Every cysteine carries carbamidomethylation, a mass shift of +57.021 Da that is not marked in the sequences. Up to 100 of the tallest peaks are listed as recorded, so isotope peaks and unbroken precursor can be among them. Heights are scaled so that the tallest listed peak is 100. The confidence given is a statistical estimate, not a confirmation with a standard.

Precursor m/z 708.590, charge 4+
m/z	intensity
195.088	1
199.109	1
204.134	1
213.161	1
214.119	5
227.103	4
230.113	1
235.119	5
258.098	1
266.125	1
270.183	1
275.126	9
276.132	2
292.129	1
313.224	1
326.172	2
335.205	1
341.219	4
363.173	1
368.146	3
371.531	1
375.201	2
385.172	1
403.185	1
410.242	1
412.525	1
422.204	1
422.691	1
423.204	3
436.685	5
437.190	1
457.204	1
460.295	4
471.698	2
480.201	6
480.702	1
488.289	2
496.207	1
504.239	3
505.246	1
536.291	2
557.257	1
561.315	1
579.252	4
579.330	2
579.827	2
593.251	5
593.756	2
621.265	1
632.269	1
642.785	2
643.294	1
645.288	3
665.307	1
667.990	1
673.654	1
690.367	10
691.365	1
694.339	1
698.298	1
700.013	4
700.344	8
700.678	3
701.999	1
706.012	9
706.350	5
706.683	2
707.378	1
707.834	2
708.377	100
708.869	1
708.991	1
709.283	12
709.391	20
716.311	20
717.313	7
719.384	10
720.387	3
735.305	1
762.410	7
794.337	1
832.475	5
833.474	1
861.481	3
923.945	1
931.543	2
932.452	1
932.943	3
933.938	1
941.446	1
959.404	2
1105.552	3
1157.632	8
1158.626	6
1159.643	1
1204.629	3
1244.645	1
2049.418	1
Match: HHQTPDPHQEENHSPEVIGTWSLR
How sure: 99%
Modified residues: none
Calculated mass: 2830.3172 Da
Matched intensity: 27%
Protein: Hemogen (HEMGN, Q9BXL5)
Position in protein: 12-35
Neutral mass: 2830.331 Da
Assigned peaks:
internal VIG: 270.183
b2: 275.126
b2 isotope: 276.132
internal PEV: 326.172
b3-H2O: 385.172
b3: 403.185
y4: 561.315
internal PHQEE: 621.265
y17+++: 673.654
b6-H2O: 698.298
y18+++: 706.012
y18+++ isotope: 706.350
y18+++ 2nd isotope: 706.683
b6: 716.311
b6 isotope: 717.313
y6: 719.384
y6 isotope: 720.387
internal PHQEEN: 735.305
b13++: 794.337
y7: 832.475
y7 isotope: 833.474
y8: 931.543
y16-H2O++: 932.452
y16-NH3++: 932.943
y10: 1157.632
y10 isotope: 1158.626

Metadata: Sample: Homo sapiens. The sample: material: cord blood-derived erythroid cells; fraction: SCX fraction 4; method: Q Exactive, label-free. Proteins were cut into peptides with trypsin. Tandem mass spectra were obtained by HCD.